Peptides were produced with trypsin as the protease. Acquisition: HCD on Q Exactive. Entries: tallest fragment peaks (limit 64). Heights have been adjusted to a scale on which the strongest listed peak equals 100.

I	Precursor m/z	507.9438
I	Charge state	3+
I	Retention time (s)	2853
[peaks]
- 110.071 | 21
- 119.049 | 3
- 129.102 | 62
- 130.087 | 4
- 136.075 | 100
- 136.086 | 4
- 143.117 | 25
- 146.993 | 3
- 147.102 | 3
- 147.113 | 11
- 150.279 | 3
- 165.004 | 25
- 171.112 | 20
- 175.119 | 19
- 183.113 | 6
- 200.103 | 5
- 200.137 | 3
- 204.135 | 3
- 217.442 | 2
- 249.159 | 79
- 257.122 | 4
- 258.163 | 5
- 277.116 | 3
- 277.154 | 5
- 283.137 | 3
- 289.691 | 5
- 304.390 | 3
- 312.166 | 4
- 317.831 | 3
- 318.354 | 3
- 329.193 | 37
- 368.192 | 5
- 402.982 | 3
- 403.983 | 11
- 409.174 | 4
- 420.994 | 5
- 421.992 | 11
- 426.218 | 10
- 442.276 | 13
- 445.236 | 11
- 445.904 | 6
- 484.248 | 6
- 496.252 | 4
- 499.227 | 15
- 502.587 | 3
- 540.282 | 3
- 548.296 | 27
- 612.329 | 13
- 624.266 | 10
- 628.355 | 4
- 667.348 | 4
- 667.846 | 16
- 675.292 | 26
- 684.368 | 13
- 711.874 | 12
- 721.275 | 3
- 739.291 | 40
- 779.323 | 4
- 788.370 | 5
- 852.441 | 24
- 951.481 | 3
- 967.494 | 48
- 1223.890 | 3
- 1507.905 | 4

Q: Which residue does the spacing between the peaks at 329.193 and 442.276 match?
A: With a residue mass of 113.084, leucine or isoleucine (L/I) matches the gap of 113.083.

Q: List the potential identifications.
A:
#1 VAQGAKPGEGGQLPGR: 0.99

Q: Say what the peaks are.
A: {"a2": 143.12, "b2": 171.11, "y1": 175.12, "int AQG": 257.12, "y5-NH3²⁺": 277.15, "y3-NH3": 312.17, "y3": 329.19, "y4": 442.28, "y10²⁺": 484.25, "y11²⁺": 548.30, "y13²⁺": 612.33, "y7-NH3": 667.35, "y14-NH3²⁺": 667.85, "y7": 684.37, "y15²⁺": 711.87, "y9-H2O": 852.44, "y10": 967.49}